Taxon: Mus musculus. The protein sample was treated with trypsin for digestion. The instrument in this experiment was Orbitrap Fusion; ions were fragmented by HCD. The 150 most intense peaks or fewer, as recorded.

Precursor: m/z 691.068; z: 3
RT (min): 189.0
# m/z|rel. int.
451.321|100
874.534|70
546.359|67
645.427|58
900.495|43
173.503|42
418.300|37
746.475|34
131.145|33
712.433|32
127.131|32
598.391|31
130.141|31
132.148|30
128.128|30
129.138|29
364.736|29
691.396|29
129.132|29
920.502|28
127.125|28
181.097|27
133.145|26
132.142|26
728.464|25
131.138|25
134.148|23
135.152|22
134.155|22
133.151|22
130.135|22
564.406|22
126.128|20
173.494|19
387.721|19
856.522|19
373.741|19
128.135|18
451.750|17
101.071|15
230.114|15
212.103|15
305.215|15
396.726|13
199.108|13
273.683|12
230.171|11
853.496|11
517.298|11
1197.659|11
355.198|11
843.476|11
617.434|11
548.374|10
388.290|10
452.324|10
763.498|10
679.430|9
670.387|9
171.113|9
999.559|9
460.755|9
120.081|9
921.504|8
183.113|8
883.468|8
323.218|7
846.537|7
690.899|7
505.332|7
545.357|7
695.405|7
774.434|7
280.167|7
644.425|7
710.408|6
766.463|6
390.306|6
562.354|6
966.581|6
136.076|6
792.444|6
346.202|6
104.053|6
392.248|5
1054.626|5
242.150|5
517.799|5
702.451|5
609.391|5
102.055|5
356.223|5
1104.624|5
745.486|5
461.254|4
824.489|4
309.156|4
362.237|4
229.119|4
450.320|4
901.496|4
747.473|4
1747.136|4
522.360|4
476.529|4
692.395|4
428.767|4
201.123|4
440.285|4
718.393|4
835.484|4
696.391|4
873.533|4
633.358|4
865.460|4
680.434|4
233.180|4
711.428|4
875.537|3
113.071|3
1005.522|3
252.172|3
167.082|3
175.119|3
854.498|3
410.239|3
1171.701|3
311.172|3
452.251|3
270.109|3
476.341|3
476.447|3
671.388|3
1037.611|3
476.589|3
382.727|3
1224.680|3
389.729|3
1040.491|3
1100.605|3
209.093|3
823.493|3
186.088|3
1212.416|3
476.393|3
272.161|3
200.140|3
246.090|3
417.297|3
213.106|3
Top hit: [+304.2071]-LQVTQPTVGMNFK[+304.2071] - secure
Chemical formula: C81[13C]14H157N19[15N]4O25S; Monoisotopic mass: 2070.1793 Da; Taxon: Mus musculus
Peak labels:
101.071: Imm-Q
104.053: Imm-M
120.081: Imm-F
126.128: reporter ion
127.125: reporter ion
127.131: reporter ion
128.128: reporter ion
128.135: reporter ion
129.132: reporter ion
129.138: reporter ion
130.135: reporter ion
130.141: reporter ion
131.138: reporter ion
131.145: reporter ion
132.142: reporter ion
132.148: reporter ion
133.145: reporter ion
133.151: reporter ion
134.148: reporter ion
134.155: reporter ion
135.152: reporter ion
171.113: int PT-CO
181.097: int PT-H2O
183.113: int VT-H2O
199.108: int PT
201.123: int VT
212.103: int TQ-H2O
213.106: int TQ-H2O iso1
230.114: int TQ
246.090: int MN
305.215: intact tag
355.198: int PTVG
390.306: a_1
418.300: b_1
451.321: y_1
452.324: y_1 iso1
546.359: b_2
598.391: y_2
617.434: a_3
645.427: b_3
695.405: y_3-NH3
712.433: y_3
728.464: b_4-H2O
746.475: b_4
747.473: b_4 iso1
843.476: y_4
846.537: a_5
856.522: b_5-H2O
874.534: b_5
875.537: b_5 iso1
883.468: y_5-NH3
900.495: y_5
901.496: y_5 iso1
999.559: y_6
1054.626: b_7-H2O
1100.605: y_7
1171.701: b_8
1197.659: y_8